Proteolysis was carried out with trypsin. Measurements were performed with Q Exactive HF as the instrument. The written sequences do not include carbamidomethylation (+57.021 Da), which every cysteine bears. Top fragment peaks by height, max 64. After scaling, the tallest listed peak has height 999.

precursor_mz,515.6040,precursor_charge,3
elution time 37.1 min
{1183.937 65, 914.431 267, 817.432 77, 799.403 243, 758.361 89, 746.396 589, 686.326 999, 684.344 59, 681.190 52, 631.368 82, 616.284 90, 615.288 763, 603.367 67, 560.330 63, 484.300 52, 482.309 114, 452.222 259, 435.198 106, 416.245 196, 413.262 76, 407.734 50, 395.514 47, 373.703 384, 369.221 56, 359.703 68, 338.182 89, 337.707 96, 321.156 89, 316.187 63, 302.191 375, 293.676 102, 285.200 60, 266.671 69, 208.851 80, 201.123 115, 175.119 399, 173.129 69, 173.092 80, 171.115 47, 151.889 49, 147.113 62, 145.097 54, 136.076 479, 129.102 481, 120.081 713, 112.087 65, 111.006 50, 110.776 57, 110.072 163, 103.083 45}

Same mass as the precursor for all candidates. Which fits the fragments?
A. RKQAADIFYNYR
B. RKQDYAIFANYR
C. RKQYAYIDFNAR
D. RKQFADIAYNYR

RKQFADIAYNYR, option D.

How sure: 99%
Identified fragments:
175.119: y1
338.182: y2
452.222: y3
615.288: y4
686.326: y5
799.403: y6
914.431: y7
285.200: b2
413.262: b3
560.330: b4
631.368: b5
316.187: b5^2
746.396: b6
373.703: b6^2
321.156: y2-NH3
435.198: y3-NH3
112.087: immonium R-NH3
120.081: immonium F
136.076: immonium Y